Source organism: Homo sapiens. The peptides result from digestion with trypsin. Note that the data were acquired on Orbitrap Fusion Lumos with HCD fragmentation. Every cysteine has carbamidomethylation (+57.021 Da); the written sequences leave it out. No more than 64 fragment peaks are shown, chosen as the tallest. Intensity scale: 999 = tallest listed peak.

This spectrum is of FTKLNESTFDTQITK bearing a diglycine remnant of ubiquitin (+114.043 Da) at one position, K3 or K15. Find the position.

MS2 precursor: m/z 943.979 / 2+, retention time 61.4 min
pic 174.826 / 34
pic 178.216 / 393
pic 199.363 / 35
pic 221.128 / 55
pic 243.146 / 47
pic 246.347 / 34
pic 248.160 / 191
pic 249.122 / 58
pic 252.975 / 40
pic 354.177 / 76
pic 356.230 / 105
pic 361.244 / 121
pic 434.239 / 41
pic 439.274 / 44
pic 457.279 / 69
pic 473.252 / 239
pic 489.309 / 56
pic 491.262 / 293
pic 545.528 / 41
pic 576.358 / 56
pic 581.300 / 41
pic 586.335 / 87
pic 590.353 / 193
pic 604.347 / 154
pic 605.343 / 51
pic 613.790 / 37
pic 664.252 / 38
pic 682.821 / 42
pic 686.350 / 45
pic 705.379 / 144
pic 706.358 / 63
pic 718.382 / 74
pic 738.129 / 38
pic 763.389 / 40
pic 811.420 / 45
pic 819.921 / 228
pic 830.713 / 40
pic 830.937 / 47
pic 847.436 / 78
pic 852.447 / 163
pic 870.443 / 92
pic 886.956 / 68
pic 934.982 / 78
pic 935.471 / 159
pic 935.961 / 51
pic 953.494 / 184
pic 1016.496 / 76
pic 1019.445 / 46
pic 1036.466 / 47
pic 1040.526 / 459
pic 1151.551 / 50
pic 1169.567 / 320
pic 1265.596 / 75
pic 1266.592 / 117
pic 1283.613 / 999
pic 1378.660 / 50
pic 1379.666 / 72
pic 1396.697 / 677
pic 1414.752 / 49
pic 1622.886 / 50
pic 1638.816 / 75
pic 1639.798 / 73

The evidence from y9 at 1040.526, y10 at 1169.567 and y12 at 1396.697 fits K3 and not K15. Assigned site K3: FTK(gg)LNESTFDTQITK.

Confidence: 99%
Annotated peaks:
221.128 a2
248.160 y2
249.122 b2
356.230 K(gg)L internal
361.244 y3
457.279 TK(gg)L internal
473.252 b3-H2O
489.309 y4
491.262 b3
586.335 b4-H2O
590.353 y5
604.347 b4
705.379 y6
718.382 b5
819.921 y13(2+)
847.436 b6
852.447 y7
870.443 y14(2+)
934.982 precursor-H2O(2+)
935.471 precursor-NH3(2+)
953.494 y8
1040.526 y9
1151.551 y10-H2O
1169.567 y10
1265.596 y11-H2O
1266.592 y11-NH3
1283.613 y11
1379.666 y12-NH3
1396.697 y12
1639.798 b13